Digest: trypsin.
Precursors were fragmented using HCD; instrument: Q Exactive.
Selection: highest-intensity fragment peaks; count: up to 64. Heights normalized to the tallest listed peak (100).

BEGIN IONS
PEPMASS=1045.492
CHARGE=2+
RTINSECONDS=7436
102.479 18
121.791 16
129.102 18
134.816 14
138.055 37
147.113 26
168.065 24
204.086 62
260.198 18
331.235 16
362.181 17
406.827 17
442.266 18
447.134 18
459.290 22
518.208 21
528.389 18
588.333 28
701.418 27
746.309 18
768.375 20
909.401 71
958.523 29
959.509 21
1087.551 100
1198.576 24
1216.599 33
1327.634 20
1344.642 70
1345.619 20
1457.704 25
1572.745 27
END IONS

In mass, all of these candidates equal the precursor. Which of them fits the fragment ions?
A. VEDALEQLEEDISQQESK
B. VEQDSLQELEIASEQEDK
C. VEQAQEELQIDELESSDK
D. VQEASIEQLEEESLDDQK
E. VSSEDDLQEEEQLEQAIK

VSSEDDLQEEEQLEQAIK, labeled E. Matched b and y ions per candidate: 1 for A, 1 for B, 1 for C, 1 for D and 13 for E.

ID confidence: high
Annotation:
  1087.551 y9
  1344.642 y11
  1216.599 y10
  958.523 y8
  588.333 y5
  701.418 y6
  1572.745 y13
  147.113 y1
  1198.576 y10-H2O
  459.290 y4
  518.208 b5
  1327.634 y11-NH3
  447.134 internal SEDD
  129.102 y1-H2O
  442.266 y4-NH3
  260.198 y2
  746.309 b7
  331.235 y3